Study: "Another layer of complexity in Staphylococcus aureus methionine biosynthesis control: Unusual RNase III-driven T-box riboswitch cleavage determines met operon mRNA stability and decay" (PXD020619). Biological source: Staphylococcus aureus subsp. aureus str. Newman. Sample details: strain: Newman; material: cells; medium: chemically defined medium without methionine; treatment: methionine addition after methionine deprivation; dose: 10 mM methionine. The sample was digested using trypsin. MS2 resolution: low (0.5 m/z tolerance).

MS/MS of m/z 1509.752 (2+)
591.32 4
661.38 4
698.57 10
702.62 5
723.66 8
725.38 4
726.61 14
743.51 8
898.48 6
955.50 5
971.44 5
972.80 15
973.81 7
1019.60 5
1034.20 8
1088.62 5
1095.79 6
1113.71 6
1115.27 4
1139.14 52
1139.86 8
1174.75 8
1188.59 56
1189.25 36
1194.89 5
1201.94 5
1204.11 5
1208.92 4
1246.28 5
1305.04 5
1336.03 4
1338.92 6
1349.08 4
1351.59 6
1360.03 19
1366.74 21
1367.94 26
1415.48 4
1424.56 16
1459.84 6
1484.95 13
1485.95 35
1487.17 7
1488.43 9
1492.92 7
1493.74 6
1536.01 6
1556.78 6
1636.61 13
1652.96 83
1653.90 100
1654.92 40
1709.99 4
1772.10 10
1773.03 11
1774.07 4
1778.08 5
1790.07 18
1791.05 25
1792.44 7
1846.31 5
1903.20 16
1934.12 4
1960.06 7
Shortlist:
  TAENLDVPIYLHPAPVNSDIYQSYYK(+8) (fairly confident)
Mods: a heavy SILAC label on K26
Elemental formula: C133[13C]6H204N30[15N]2O43
Share of listed intensity explained: 47%
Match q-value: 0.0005
Source protein: Amidohydrolase family protein (NWMN_2479, A0A0H3KJ04)
Position in protein: 160-185
Species: Staphylococcus aureus
Peak identities: [(723.66, "b13-18^2"), (725.38, "b7-18"), (726.61, "b7-17"), (743.51, "b7"), (955.50, "y7-17"), (972.80, "y7"), (973.81, "y7 isotope"), (1088.62, "a10"), (1174.75, "y9"), (1188.59, "y20^2"), (1201.94, "a11"), (1338.92, "a12"), (1366.74, "b12"), (1484.95, "y12"), (1652.96, "y14"), (1653.90, "y14 isotope"), (1772.10, "y15-18"), (1773.03, "y15-18 isotope"), (1790.07, "y15"), (1903.20, "y16")]